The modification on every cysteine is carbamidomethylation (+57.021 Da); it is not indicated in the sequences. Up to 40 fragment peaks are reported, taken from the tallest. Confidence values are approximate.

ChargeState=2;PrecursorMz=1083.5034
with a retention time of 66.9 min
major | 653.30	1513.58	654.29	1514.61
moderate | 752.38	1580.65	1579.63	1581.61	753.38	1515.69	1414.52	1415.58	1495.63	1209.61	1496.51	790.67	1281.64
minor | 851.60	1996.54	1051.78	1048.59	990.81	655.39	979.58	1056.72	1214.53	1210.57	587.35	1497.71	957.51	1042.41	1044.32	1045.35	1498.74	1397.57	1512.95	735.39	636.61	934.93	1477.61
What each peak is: y5 (653.30), y6 (752.38), y7 (851.60), y8 (979.58), y10 (1209.61), y14 (1579.63), y14^2+ (790.67), b6 (587.35), b10 (957.51), b14 (1414.52), b15 (1513.58), y6-NH3 (735.39), b14-NH3 (1397.57), b15-H2O (1495.63), a11 (1044.32), y5 iso1 (654.29), y6 iso1 (753.38), y10 iso1 (1210.57), b14 iso1 (1415.58), b15 iso1 (1514.61), y14 iso1 (1580.65)
Suggested sequence: DAISAEPDSAS(fo)DQVVPSFFR
Confidence: very low, 35%
Runners-up: n/a
Measured neutral mass: 2164.992 Da

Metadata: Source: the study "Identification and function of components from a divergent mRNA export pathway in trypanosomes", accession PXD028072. In terms of species, the sample is from Trypanosoma cruzi Dm28c. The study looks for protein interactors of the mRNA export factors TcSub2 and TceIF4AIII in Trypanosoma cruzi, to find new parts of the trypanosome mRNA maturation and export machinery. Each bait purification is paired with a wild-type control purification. Enzymatic digestion was performed using trypsin. Acquisition instrument: LTQ Orbitrap XL ETD. Fragment masses are of low resolution, good to about 0.5 m/z.